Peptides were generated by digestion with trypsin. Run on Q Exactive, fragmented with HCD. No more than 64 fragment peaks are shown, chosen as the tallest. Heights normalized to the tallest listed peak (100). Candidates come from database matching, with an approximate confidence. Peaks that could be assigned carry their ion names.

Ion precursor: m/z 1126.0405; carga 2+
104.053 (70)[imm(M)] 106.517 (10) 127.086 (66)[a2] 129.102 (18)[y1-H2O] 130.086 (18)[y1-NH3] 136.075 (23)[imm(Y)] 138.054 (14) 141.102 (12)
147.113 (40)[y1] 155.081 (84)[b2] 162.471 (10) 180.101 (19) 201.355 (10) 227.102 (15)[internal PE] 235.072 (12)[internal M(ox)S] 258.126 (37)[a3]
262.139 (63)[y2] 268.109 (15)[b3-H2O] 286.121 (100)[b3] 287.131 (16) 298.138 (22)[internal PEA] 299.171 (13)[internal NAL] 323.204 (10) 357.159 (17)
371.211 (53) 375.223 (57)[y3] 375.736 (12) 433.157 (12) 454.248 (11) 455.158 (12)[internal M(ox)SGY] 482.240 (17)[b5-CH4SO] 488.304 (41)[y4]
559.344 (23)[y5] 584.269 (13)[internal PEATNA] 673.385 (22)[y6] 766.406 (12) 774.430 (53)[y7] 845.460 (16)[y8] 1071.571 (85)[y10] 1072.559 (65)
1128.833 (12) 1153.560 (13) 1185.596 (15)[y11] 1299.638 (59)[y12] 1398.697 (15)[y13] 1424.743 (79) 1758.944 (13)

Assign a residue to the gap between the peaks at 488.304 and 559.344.
The spacing comes out at 71.040. That corresponds to alanine (A), residue mass 71.037.

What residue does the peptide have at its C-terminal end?
Lysine, i.e. K.

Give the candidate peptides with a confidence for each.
{"GPMIM(ox)SGYVNNPEATNALIDK": "99%"}

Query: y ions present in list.
y1, y2, y3, y4, y5, y6, y7, y8, y10, y11, y12 and y13.